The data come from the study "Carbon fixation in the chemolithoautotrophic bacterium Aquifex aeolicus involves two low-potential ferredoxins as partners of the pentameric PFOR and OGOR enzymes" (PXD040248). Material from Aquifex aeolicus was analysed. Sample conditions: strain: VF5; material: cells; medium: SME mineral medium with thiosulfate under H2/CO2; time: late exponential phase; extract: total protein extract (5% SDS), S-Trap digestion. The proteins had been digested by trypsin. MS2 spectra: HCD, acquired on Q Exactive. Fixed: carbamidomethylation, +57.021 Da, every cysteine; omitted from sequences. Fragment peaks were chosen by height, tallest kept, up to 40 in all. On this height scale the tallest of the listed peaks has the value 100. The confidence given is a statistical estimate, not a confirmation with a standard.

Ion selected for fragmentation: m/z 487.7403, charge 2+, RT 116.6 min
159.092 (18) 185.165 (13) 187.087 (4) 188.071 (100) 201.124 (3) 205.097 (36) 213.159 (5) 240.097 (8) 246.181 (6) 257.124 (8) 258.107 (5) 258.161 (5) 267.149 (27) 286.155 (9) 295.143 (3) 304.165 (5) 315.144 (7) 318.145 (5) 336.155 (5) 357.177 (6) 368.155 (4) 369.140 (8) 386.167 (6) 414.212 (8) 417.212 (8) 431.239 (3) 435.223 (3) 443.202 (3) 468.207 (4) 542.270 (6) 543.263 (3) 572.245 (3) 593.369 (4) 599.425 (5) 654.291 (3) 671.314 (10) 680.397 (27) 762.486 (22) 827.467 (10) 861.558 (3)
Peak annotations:
b2: 205.097
y5: 671.314
b3-H2O: 286.155
y4: 542.270
b3: 304.165
b2-H2O: 187.087
y5-NH3: 654.291
Best candidate: FGVEFGYR (confidence 98%)
Molecular formula: C47H63N11O12; Monoisotopic mass: 973.4658 Da; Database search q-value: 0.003; Source protein: Peptide maturation (pmbA, O67719); Precursor neutral mass: 973.466 Da; Stretches of unproven order: F1-G2, F5-R8